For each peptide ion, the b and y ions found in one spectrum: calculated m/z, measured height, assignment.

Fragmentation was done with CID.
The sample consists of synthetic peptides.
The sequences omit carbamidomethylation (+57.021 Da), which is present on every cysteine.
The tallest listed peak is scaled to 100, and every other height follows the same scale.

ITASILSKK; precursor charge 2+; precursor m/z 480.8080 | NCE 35
    746.48 100 [y7]
    424.27 57 [y8(2+)]
    675.44 30 [y6]
    847.52 28 [y8]
    373.74 26 [y7(2+)]
    215.14 22 [b2]
    362.24 13 [y3]
    588.41 13 [y5]
    373.21 4 [b4]
    475.32 4 [y4]
    814.50 4 [b8]
    147.11 3 [y1]
    275.21 3 [y2]
    486.29 2 [b5]
    599.38 2 [b6]
    338.22 1 [y6(2+)]

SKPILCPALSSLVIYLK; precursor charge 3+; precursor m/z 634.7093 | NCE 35
    922.56 100 [y8]
    602.37 83 [y11(2+)]
    844.00 80 [y15(2+)]
    423.26 73 [y3]
    835.53 68 [y7]
    490.78 65 [b9(2+)]
    536.34 64 [y4]
    534.30 58 [b10(2+)]
    740.43 55 [b14(2+)]
    683.89 47 [b13(2+)]
    748.50 45 [y6]
    699.39 43 [b6]
    1067.59 39 [b10]
    434.24 36 [b8(2+)]
    577.82 35 [b11(2+)]
    878.51 31 [b16(2+)]
    682.39 28 [y12(2+)]
    867.48 23 [b8]
    1035.64 22 [y9]
    539.36 21 [b5]
    216.13 18 [b2]
    821.97 17 [b15(2+)]
    350.20 16 [b6(2+)]
    461.78 16 [y8(2+)]
    980.56 16 [b9]
    518.33 12 [y9(2+)]
    1203.73 12 [y11]
    260.20 11 [y2]
    374.75 7 [y6(2+)]
    398.72 6 [b7(2+)]
    418.27 6 [y7(2+)]
    426.27 6 [b4]
    213.64 4 [b4(2+)]
    553.84 4 [y10(2+)]
    270.18 3 [b5(2+)]
    318.21 3 [y5(2+)]
    738.93 2 [y13(2+)]
    795.47 2 [y14(2+)]
    1154.62 2 [b11]
    313.19 1 [b3]
    1106.68 1 [y10]

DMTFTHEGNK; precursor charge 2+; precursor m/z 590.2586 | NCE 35
    467.22 100 [y8(2+)]
    532.75 84 [y9(2+)]
    685.33 74 [y6]
    832.39 73 [y7]
    933.44 58 [y8]
    447.22 25 [y4]
    584.28 25 [y5]
    348.12 20 [b3]
    862.34 20 [b7]
    318.18 18 [y3]
    247.07 17 [b2]
    1033.40 14 [b9]
    733.30 12 [b6]
    416.70 10 [y7(2+)]
    919.36 5 [b8]
    343.17 3 [y6(2+)]
    431.67 3 [b7(2+)]
    495.19 3 [b4]
    261.16 2 [y2]
    292.64 1 [y5(2+)]

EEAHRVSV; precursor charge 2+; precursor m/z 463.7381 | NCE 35
    405.20 100 [b7(2+)]
    334.70 85 [y6(2+)]
    668.38 57 [y6]
    597.35 48 [y5]
    299.18 40 [y5(2+)]
    361.68 35 [b6(2+)]
    205.12 29 [y2]
    399.22 18 [y7(2+)]
    722.36 18 [b6]
    259.09 14 [b2]
    623.29 13 [b5]
    304.19 11 [y3]
    312.15 11 [b5(2+)]
    330.13 5 [b3]
    809.39 5 [b7]
    460.29 3 [y4]
    467.19 1 [b4]
    797.43 1 [y7]

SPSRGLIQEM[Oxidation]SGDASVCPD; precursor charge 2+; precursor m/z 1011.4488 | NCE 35
    896.40 100 [b17(2+)]
    1631.77 72 [b16]
    711.41 47 [b7]
    391.13 45 [y3]
    839.47 29 [b8]
    1445.67 27 [b14]
    1374.63 26 [b13]
    968.52 24 [b9]
    1311.48 22 [y12]
    1115.55 17 [b10]
    1791.80 16 [b17]
    816.39 14 [b16(2+)]
    598.33 12 [b6]
    1532.70 12 [b15]
    1183.42 11 [y11]
    648.27 9 [y6]
    919.41 9 [y17(2+)]
    1202.58 9 [b11]
    1054.38 8 [y10]
    907.35 7 [y9]
    723.34 6 [b14(2+)]
    1259.60 6 [b12]
    577.23 5 [y5]
    766.85 5 [b15(2+)]
    820.31 5 [y8]
    944.93 5 [b18(2+)]
    1424.57 5 [y13]
    763.29 4 [y7]
    967.93 4 [y18(2+)]
    428.23 3 [b4]
    490.20 3 [y4]
    1594.67 3 [y15]
    485.25 2 [b5]
    687.82 2 [b13(2+)]
    875.89 2 [y16(2+)]
    630.31 1 [b12(2+)]

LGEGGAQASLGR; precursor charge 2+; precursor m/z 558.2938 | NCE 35
    816.43 100 [y9]
    503.29 95 [y5]
    631.35 72 [y6]
    432.26 71 [y4]
    232.14 66 [y2]
    759.41 46 [y8]
    501.75 44 [y11(2+)]
    702.39 34 [y7]
    473.24 33 [y10(2+)]
    345.22 32 [y3]
    884.45 30 [b10]
    613.29 24 [b7]
    684.33 20 [b8]
    485.24 17 [b6]
    300.16 14 [b3]
    771.36 14 [b9]
    1002.50 13 [y11]
    945.47 11 [y10]
    357.18 9 [b4]
    171.11 8 [b2]
    408.72 6 [y9(2+)]
    414.20 5 [b5]
    941.47 5 [b11]
    175.12 4 [y1]
    316.18 1 [y6(2+)]

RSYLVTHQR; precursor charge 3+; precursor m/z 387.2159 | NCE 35
    520.29 100 [b4]
    541.28 93 [y4]
    440.24 66 [y3]
    271.15 52 [y4(2+)]
    619.36 49 [b5]
    220.62 37 [y3(2+)]
    303.18 31 [y2]
    407.20 28 [b3]
    360.71 16 [b6(2+)]
    720.40 12 [b6]
    320.68 11 [y5(2+)]
    640.35 10 [y5]
    502.27 8 [y8(2+)]
    493.26 7 [b8(2+)]
    175.12 6 [y1]
    429.24 4 [b7(2+)]
    244.14 3 [b2]
    310.18 3 [b5(2+)]
    377.22 3 [y6(2+)]
    458.75 2 [y7(2+)]

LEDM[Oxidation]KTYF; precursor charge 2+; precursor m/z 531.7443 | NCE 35
    820.35 100 [y6]
    897.40 60 [b7]
    243.13 36 [b2]
    166.09 23 [y1]
    449.20 23 [b7(2+)]
    734.34 20 [b6]
    329.15 16 [y2]
    705.33 13 [y5]
    505.20 10 [b4]
    949.40 10 [y7]
    358.16 8 [b3]
    633.29 8 [b5]
    475.20 7 [y7(2+)]
    558.29 6 [y4]
    367.67 5 [b6(2+)]
    410.68 4 [y6(2+)]
    430.20 3 [y3]

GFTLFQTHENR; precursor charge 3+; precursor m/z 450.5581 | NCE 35
    573.29 100 [y9(2+)]
    466.22 48 [y7(2+)]
    522.76 48 [y8(2+)]
    466.73 32 [b8(2+)]
    205.10 10 [b2]
    306.14 6 [b3]
    392.69 3 [y6(2+)]
    419.23 3 [b4]

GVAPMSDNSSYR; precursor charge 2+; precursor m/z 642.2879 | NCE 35
    528.72 100 [y9(2+)]
    564.24 41 [y10(2+)]
    1056.44 11 [y9]
    828.35 4 [y7]
    741.32 2 [y6]
    228.13 1 [b3]
    626.29 1 [y5]
    1127.48 1 [y10]

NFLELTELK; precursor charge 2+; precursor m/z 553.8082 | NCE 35
    845.50 100 [y7]
    732.41 48 [y6]
    262.12 28 [b2]
    375.20 26 [b3]
    603.37 18 [y5]
    490.29 14 [y4]
    504.25 10 [b4]
    389.24 7 [y3]
    496.79 6 [y8(2+)]
    617.33 6 [b5]
    718.38 5 [b6]
    260.20 4 [y2]
    847.42 4 [b7]
    960.50 3 [b8]
    245.65 2 [y4(2+)]

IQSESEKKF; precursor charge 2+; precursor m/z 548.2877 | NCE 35
    854.43 100 [y7]
    242.15 35 [b2]
    465.75 31 [b8(2+)]
    422.28 29 [y3]
    294.18 19 [y2]
    491.75 19 [y8(2+)]
    638.35 18 [y5]
    802.39 10 [b7]
    674.30 8 [b6]
    767.39 8 [y6]
    458.22 7 [b4]
    930.49 7 [b8]
    329.18 5 [b3]
    427.72 4 [y7(2+)]
    166.09 3 [y1]
    982.48 3 [y8]